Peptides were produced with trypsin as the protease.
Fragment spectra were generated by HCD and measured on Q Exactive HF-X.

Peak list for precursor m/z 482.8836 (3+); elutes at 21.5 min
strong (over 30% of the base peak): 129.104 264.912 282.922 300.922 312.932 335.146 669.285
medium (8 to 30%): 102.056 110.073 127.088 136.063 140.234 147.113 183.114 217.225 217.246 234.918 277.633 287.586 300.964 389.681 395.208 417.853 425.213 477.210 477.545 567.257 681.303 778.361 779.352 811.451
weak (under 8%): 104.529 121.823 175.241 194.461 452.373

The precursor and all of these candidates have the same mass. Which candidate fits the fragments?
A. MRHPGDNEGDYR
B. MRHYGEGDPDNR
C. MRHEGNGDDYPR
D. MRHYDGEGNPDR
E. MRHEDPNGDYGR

Option E: MRHEDPNGDYGR. Count the b and y ions that match: 1 for A, 1 for B, 2 for C, 1 for D and 9 for E.

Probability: 99%
Annotation: {"102.056": "immonium E", "110.073": "immonium H", "277.633": "b4^2+", "335.146": "b5^2+", "389.681": "y7^2+", "395.208": "y3", "425.213": "b3", "477.210": "precursor-NH3^3+", "477.545": "precursor-NH3^3+ iso1", "567.257": "y5", "669.285": "b5", "681.303": "y6", "778.361": "y7"}